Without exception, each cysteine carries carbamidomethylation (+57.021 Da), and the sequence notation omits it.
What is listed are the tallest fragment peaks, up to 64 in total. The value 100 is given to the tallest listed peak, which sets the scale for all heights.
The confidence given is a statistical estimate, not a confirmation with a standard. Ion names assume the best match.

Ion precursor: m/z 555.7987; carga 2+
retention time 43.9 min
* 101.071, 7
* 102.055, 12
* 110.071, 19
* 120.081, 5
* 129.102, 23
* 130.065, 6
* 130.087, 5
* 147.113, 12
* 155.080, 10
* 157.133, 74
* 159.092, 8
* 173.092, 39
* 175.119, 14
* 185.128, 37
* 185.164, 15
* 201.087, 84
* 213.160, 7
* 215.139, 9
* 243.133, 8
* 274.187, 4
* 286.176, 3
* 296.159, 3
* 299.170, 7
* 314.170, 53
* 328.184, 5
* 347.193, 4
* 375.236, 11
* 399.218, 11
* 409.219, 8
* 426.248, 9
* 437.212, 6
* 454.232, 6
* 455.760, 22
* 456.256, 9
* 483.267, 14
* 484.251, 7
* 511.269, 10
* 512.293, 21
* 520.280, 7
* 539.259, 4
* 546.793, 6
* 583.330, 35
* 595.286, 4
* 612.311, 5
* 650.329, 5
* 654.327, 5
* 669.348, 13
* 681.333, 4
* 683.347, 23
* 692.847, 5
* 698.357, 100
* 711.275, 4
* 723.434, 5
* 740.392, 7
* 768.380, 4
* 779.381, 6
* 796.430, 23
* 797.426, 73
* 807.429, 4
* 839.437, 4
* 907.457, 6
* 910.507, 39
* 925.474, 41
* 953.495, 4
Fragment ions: {"175.119": "y1 +R", "274.187": "y2 +V", "375.236": "y3 +T", "512.293": "y4 +H", "583.330": "y5 +A", "698.357": "y6 +D", "797.426": "y7 +V", "399.218": "y7(2+)", "910.507": "y8 +L", "455.760": "y8(2+)", "520.280": "y9(2+) +E", "201.087": "b2 +AE", "314.170": "b3 +L", "681.333": "y6-NH3", "511.269": "y9-H2O(2+)", "296.159": "b3-H2O", "173.092": "a2", "286.176": "a3", "546.793": "precursor-H2O(2+)", "185.164": "internal LV-CO", "213.160": "internal LV", "215.139": "internal EL-CO", "243.133": "internal EL", "328.184": "internal LVD", "409.219": "internal AHTV", "102.055": "immonium E", "110.071": "immonium H"}
Top hit: AELVDAHTVR, 99%
Chemical formula: C47H79N15O16
Calculated mass: 1109.5829 Da
Precursor mass error: -0.1 ppm
Share of listed intensity explained: 60%
Order taken from the database: none
Probable co-eluting peptide: SARPGQGNASTDKNVAWGPGPR, 4+, precursor 556.53. Ions: y4 426.248, y5 483.267, b7 654.327, y6 669.348, b8 768.380, y9 953.495

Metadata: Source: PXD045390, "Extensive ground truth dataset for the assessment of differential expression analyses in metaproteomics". Digestion: trypsin. For these measurements the instrument was Orbitrap Exploris 480 and fragmentation was done by HCD.